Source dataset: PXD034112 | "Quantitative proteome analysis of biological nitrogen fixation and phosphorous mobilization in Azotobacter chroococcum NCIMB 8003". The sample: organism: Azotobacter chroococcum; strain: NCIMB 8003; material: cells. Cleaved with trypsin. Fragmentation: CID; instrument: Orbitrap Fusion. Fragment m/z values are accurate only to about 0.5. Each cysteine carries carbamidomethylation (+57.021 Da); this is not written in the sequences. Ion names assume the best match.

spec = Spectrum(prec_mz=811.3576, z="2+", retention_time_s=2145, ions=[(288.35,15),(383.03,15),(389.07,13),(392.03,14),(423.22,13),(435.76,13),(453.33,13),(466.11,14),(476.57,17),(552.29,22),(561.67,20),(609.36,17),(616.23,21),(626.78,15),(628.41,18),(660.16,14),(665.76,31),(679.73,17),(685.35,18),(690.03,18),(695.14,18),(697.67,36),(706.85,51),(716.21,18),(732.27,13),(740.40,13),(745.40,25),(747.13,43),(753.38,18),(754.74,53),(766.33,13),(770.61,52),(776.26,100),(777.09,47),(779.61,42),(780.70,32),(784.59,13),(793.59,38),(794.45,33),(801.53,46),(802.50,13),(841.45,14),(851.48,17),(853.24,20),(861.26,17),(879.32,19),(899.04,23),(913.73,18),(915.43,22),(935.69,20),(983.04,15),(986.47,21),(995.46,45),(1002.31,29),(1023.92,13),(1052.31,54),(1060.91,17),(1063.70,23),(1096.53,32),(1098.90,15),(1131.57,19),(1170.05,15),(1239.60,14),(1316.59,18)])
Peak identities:
- 423.22: y3
- 552.29: y4
- 851.48: y7
- 995.46: y9
- 1096.53: y10
- 1316.59: y12
- 776.26: y14^2
- 609.36: b6-H2O
- 753.38: b8-H2O
Possible identities:
1. ASM(ox)GYTGSADIETM(ox)R (confident)
Modified residues: oxidation on M3 and oxidation on M14
Formula: C64H104N18O27S2
Calculated mass: 1620.6760 Da
Matched intensity: 18%
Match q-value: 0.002
Measured neutral mass: 1620.701 Da
Order taken from the database: S2-M3, G4-Y5, G7-S8, A9-I11, T13-R15